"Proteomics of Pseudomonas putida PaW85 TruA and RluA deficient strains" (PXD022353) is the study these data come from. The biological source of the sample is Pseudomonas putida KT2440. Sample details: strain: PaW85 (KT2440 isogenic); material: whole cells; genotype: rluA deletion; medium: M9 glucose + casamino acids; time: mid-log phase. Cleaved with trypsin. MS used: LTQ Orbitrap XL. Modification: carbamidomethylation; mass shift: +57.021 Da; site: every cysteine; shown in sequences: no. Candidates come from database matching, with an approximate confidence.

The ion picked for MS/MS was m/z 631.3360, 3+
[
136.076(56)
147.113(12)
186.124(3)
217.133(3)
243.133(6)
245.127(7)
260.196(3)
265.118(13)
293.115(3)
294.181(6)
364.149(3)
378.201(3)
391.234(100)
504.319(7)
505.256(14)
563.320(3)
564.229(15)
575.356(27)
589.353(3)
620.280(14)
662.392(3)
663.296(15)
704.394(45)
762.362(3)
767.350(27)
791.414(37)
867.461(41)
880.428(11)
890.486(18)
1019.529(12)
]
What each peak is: 147.113: y1 | 294.181: y2 | 391.234: y3 | 504.319: y4 | 575.356: y5 | 704.394: y6 | 867.461: y7 | 186.124: b2 | 563.320: b5 | 662.392: b6 | 217.133: internal-PF-CO | 245.127: internal-PF | 265.118: internal-TY | 293.115: internal-YE | 364.149: internal-DTF | 378.201: internal-TYL | 136.076: immonium Y
First choice: GKTYLVDTFYEALPFK (prob. 90%)
Observed mass: 1890.986 Da
Order not shown by the fragments: G1-K2, T3-L5, D7-F9